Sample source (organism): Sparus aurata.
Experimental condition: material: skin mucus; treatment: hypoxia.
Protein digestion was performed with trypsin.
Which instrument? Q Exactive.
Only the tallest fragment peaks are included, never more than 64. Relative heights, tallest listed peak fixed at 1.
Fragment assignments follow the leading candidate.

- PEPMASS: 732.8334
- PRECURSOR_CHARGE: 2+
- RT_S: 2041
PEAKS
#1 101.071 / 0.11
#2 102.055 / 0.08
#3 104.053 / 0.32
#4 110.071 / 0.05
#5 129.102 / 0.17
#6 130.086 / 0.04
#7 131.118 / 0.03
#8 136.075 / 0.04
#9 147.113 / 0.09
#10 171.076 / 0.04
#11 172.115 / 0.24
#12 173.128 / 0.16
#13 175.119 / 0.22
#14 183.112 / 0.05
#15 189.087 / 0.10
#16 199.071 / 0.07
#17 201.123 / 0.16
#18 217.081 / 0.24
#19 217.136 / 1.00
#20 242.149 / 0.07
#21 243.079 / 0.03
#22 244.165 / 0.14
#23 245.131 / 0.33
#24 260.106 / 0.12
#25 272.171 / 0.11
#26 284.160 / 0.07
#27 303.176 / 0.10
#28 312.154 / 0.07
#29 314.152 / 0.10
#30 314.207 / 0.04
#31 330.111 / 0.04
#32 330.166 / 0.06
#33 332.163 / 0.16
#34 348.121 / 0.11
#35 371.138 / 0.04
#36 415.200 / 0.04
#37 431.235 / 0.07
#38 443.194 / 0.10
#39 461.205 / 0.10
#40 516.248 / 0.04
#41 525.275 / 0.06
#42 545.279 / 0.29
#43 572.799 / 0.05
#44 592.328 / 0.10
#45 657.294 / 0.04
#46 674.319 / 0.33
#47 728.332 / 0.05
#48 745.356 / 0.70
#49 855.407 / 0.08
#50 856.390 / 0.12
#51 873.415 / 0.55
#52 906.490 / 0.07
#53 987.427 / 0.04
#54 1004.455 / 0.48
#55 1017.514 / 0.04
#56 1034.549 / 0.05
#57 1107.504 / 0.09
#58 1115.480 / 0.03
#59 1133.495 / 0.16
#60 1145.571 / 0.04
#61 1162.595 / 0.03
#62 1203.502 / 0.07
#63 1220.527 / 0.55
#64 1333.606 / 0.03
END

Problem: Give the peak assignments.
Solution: 217.14 = a2, 745.36 = y6, 873.42 = y7, 1220.53 = y10, 1004.46 = y8, 245.13 = b2, 674.32 = y5, 104.05 = imm(M), 545.28 = y4, 217.08 = int. SE, 175.12 = y1, 173.13 = int. LS-CO, 1133.50 = y9, 332.16 = b3, 201.12 = int. LS, 260.11 = int. MQ, 856.39 = y7-NH3, 101.07 = imm(Q), 348.12 = int. SEM, 443.19 = b4-H2O, 189.09 = int. SE-CO, 303.18 = y2, 461.21 = b4, 314.15 = b3-H2O, 855.41 = y7-H2O, 102.06 = imm(E), 431.24 = y3, 199.07 = int. SE-H2O, 1203.50 = y10-NH3, 312.15 = int. LSE-H2O, 330.17 = int. LSE, 728.33 = y6-NH3, 183.11 = int. LS-H2O, 987.43 = y8-NH3, 657.29 = y5-NH3, 330.11 = int. SEM-H2O, 1115.48 = y9-H2O, 1333.61 = y11

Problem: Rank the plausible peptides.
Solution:
- MLSEMQAENQQR: 0.99

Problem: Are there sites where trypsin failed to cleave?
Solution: No missed sites.